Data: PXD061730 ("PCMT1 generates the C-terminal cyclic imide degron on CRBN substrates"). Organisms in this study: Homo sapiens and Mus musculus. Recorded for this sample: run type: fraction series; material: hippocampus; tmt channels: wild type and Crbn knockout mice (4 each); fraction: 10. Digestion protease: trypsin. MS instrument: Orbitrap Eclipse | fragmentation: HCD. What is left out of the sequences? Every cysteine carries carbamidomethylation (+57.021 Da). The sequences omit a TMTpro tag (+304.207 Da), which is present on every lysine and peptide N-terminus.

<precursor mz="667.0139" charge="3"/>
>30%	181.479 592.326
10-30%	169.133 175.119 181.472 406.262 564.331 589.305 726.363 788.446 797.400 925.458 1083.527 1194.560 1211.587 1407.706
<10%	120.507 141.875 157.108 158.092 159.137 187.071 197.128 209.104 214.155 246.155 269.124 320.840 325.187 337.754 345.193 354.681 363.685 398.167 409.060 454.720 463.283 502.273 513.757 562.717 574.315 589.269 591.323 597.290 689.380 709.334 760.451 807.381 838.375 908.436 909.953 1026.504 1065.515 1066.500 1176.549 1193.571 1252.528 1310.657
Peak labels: y1 at 175.119, y2 at 246.155, y4 at 502.273, y5 at 589.305, y6 at 726.363, y6^2 at 363.685, y7 at 797.400, y8 at 925.458, y9 at 1026.504, y9^2 at 513.757, y10 at 1083.527, y11 at 1211.587, y12 at 1310.657, y13 at 1407.706, b1 at 406.262, b2 at 463.283, b3 at 592.326, b4 at 689.380, b5 at 788.446, y1-H2O at 157.108, y1-NH3 at 158.092, y6-NH3 at 709.334, y6-H2O^2 at 354.681, y8-NH3 at 908.436, y8-NH3^2 at 454.720, y10-H2O at 1065.515, y10-NH3 at 1066.500, y11-H2O at 1193.571, y11-NH3 at 1194.560, y11-H2O^2 at 597.290, b3-H2O at 574.315, a3 at 564.331, a5 at 760.451, int(PV-CO) at 169.133, int(GE) at 187.071, int(PV) at 197.128, int(AH) at 209.104, int(PVQ) at 325.187
Peptide call: TGEPVQGTQAHSQQAR
Conf.: secure
Elemental formula: C76[13C]7H136N26[15N]2O29
Share of listed intensity explained: 80%
Backbone bonds with an ion: 14 of 15
Species: Mus musculus